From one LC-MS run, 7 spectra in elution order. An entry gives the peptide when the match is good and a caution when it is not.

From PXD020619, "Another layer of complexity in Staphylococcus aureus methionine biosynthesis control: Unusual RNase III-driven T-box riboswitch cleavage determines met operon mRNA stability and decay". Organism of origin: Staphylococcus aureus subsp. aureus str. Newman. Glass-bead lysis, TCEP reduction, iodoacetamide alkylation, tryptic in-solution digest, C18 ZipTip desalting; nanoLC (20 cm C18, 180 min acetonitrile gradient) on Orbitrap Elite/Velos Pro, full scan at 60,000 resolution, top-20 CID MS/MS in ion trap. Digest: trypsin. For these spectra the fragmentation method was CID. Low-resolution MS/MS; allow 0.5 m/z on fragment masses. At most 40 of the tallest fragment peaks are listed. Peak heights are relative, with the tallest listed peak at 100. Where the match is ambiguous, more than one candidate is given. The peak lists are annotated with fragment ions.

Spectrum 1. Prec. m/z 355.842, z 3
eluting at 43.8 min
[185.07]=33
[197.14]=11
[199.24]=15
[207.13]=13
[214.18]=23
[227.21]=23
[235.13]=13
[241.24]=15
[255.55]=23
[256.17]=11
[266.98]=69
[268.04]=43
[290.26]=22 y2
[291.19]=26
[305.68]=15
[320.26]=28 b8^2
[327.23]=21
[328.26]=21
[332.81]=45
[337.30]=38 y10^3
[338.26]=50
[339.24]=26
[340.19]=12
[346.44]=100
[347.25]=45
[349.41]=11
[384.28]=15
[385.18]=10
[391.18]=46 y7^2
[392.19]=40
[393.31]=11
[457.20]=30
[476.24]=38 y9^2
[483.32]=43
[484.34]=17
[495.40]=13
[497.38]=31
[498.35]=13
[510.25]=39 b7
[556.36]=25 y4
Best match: GGAVGPAEHDR
Conf.: tentative

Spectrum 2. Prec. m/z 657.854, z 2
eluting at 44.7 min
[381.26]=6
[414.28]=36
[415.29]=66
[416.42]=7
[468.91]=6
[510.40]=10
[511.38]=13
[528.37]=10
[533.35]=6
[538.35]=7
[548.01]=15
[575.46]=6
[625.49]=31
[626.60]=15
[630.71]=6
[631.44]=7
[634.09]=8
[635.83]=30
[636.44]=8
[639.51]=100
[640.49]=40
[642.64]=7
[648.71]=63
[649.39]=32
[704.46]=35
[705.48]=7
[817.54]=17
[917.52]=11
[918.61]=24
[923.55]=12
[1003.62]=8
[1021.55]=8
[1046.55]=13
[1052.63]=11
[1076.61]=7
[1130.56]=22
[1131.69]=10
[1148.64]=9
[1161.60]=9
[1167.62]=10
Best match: none found

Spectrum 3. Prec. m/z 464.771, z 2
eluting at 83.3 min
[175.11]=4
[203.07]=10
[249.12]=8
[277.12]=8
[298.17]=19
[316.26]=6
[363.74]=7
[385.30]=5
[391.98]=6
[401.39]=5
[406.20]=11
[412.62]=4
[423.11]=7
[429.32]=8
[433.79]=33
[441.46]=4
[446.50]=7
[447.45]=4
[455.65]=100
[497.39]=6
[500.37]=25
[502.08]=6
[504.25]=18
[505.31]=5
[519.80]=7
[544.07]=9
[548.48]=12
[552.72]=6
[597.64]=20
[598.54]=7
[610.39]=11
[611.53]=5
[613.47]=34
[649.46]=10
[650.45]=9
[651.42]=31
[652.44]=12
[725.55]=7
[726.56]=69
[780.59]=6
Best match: no reliable match

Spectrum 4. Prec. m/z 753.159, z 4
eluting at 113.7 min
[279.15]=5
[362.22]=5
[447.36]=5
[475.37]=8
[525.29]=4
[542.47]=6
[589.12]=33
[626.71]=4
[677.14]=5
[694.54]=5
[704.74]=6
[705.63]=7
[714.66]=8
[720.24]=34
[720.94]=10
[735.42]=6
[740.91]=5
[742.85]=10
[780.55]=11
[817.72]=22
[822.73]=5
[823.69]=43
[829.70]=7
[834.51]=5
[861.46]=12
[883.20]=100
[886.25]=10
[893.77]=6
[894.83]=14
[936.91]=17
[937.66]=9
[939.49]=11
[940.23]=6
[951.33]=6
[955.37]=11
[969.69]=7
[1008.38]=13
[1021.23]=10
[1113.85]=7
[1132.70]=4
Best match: unknown

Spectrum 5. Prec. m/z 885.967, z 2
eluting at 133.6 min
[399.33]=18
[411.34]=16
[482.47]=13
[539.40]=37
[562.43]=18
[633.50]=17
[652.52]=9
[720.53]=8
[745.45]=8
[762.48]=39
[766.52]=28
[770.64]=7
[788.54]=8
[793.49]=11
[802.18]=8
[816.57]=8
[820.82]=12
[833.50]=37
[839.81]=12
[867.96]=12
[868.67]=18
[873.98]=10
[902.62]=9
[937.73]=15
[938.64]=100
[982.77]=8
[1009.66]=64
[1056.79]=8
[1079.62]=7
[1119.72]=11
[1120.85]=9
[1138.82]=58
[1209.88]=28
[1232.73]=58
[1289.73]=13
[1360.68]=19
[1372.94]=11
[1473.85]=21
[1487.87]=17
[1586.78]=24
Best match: none found

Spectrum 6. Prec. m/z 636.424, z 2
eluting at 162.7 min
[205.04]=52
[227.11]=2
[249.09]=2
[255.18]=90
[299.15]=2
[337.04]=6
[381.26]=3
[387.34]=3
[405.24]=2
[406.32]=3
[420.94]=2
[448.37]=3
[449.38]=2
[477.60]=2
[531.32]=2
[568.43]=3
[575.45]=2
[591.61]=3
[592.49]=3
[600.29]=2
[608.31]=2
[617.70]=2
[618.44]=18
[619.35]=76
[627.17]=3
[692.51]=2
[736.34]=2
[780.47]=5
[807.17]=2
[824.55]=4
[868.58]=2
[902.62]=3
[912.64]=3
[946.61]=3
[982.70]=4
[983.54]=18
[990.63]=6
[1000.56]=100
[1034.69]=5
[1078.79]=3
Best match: no confident match

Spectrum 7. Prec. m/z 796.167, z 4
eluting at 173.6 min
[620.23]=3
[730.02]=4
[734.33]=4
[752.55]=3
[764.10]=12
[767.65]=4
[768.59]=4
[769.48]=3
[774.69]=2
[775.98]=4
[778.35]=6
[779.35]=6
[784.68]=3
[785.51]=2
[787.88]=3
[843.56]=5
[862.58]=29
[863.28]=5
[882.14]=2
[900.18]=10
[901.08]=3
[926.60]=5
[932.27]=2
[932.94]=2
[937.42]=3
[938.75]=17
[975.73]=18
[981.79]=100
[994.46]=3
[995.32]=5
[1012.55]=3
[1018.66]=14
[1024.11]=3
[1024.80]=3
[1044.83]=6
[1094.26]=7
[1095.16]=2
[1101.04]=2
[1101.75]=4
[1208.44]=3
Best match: not identified